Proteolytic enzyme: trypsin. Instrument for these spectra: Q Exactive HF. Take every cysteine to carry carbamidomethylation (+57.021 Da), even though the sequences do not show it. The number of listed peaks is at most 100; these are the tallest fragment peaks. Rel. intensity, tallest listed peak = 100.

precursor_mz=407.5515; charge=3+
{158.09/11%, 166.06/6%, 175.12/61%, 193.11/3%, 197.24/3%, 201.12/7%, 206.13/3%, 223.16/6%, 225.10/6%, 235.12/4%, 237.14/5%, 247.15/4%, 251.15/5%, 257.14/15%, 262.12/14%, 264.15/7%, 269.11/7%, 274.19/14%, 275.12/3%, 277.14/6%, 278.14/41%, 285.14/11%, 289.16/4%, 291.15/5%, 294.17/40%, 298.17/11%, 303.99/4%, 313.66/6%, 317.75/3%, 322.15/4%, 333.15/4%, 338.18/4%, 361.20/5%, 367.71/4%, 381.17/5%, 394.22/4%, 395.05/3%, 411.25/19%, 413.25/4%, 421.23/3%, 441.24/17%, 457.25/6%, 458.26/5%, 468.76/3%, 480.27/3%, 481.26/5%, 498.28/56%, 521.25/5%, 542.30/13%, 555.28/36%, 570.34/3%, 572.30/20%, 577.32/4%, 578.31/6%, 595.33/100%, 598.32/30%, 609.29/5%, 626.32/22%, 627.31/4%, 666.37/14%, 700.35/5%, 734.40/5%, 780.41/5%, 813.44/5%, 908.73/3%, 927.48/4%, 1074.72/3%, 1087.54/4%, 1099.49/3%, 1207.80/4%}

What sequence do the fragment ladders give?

The 3+ precursor ion, m/z 407.5515, has neutral mass 1219.633 Da.

Here is the y series, read from the C-terminus and starting from water plus a proton (19.018):
y1 175.12: +156.10 = R
y2 274.19: +99.07 = V
y3 411.25: +137.06 = H
y4 498.28: +87.03 = S
y5 595.33: +97.05 = P
y6 666.37: +71.04 = A
y7 780.41: +114.04 = N
y8 927.48: +147.07 = F
From the final y ion to the whole peptide (MH+): 293.16 = perhaps H + R (order unknown)

b series | from N-terminus | start H+ (1.007):
b2 294.17: +293.16 = perhaps H + R (order unknown)
b3 441.24: +147.07 = F
b4 555.28: +114.04 = N
b5 626.32: +71.04 = A

Putting the steps together: (293.16 Da)FNAPSHVR. This is not a full sequence.

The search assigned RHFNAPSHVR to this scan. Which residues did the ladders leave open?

Gap 293.16 -> RH (293.160)
Total: 1219.632 Da calculated, 1219.633 Da from the precursor.

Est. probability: 99%
Peak identities:
- 175.12: y1 +R
- 274.19: y2 +V
- 411.25: y3 +H
- 206.13: y3++
- 498.28: y4 +S
- 595.33: y5 +P
- 298.17: y5++
- 666.37: y6 +A
- 780.41: y7 +N
- 927.48: y8 +F
- 294.17: b2 +RH
- 441.24: b3 +F
- 555.28: b4 +N
- 278.14: b4++
- 626.32: b5 +A
- 313.66: b5++
- 158.09: y1-NH3
- 394.22: y3-NH3
- 480.27: y4-H2O
- 481.26: y4-NH3
- 577.32: y5-H2O
- 578.31: y5-NH3
- 289.16: y5-H2O++
- 277.14: b2-NH3
- 609.29: b5-NH3
- 413.25: a3
- 598.32: a5
- 225.10: int(SH)
- 237.14: int(HV)
- 257.14: int(HF-CO)
- 262.12: int(FN)
- 285.14: int(HF)
- 322.15: int(PSH)
- 333.15: int(FNA)